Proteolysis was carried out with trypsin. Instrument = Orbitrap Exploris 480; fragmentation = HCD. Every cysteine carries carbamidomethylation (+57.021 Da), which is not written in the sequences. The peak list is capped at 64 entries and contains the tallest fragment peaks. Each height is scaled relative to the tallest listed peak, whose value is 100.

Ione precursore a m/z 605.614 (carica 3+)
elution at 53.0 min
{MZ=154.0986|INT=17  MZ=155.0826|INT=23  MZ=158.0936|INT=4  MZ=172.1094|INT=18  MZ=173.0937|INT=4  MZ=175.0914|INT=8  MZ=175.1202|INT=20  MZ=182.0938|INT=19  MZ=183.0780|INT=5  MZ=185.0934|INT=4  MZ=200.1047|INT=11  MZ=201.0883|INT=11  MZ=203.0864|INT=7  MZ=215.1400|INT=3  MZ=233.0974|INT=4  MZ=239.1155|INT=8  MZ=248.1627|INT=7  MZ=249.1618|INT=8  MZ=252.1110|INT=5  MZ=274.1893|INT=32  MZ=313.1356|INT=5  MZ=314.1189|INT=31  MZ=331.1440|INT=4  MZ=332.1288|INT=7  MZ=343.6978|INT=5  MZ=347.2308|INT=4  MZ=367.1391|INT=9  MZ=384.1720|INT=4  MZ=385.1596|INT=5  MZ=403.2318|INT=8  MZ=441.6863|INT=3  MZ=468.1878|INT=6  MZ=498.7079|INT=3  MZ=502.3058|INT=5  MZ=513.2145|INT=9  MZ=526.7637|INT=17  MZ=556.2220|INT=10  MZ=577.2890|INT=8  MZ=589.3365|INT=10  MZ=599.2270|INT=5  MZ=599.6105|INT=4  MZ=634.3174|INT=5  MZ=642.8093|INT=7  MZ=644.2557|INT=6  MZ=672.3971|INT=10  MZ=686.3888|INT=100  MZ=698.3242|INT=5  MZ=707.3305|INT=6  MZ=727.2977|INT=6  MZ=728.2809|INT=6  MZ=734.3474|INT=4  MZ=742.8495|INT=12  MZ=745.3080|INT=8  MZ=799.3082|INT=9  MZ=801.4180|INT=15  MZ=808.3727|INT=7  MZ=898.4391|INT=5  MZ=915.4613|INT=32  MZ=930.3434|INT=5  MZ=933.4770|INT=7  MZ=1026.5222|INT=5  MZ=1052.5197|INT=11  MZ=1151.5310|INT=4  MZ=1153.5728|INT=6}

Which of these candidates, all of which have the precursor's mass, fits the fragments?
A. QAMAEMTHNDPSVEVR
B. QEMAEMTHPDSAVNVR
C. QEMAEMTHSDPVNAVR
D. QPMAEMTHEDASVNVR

The answer is QAMAEMTHNDPSVEVR, option A. Ion types: b and y; matched: 19 for A, 2 for B, 2 for C and 2 for D.

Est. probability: 99%
Peak annotations:
686.3888 y6
915.4613 y8
274.1893 y2
314.1189 b3-NH3
175.1202 y1
182.0938 b2-H2O
172.1094 a2
526.7637 y9^2+
801.4180 y7
742.8495 y13^2+
1052.5197 y9
201.0883 internal-AE
200.1047 b2
556.2220 b10-H2O^2+
589.3365 y5
367.1391 internal-HND
513.2145 b5-H2O
577.2890 y10^2+
745.3080 b7-H2O
239.1155 internal-TH
175.0914 internal-AM-CO
403.2318 y3
203.0864 internal-AM
332.1288 internal-MAE
808.3727 y14^2+
642.8093 y11^2+
707.3305 y12^2+
1153.5728 y10
468.1878 internal-THND
644.2557 b6-H2O
252.1110 internal-HN
698.3242 y12-H2O^2+
183.0780 b2-NH3
385.1596 b4-NH3
898.4391 y8-NH3
343.6978 y6^2+
502.3058 y4
313.1356 b3-H2O
173.0937 internal-AE-CO
599.6105 precursor-H2O^3+
185.0934 internal-PS
158.0936 y1-NH3
331.1440 b3
233.0974 internal-MT
384.1720 b4-H2O
441.6863 b8-H2O^2+
498.7079 b9-H2O^2+